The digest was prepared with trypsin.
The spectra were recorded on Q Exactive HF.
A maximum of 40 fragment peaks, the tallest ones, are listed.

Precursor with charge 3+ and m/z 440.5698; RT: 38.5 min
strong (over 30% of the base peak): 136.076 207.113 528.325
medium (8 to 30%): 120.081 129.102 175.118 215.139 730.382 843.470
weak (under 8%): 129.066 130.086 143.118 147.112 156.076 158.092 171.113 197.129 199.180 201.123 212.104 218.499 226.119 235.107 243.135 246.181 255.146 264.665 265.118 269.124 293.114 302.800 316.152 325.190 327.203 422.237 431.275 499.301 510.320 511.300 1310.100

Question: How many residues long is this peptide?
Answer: 11 residues long.

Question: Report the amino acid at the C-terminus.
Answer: Arginine, symbol R.

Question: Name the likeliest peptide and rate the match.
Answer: AYEILSDPQKR, 0.99

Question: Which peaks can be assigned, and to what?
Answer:
* 175.118 = y1
* 431.275 = y3
* 528.325 = y4
* 264.665 = y4^2
* 730.382 = y6
* 843.470 = y7
* 422.237 = y7^2
* 235.107 = b2
* 158.092 = y1-NH3
* 511.300 = y4-NH3
* 207.113 = a2
* 201.123 = LS internal
* 215.139 = EI-CO internal
* 226.119 = PQ internal
* 243.135 = EI internal
* 265.118 = YE-CO internal
* 293.114 = YE internal
* 316.152 = LSD internal
* 136.076 = Y immonium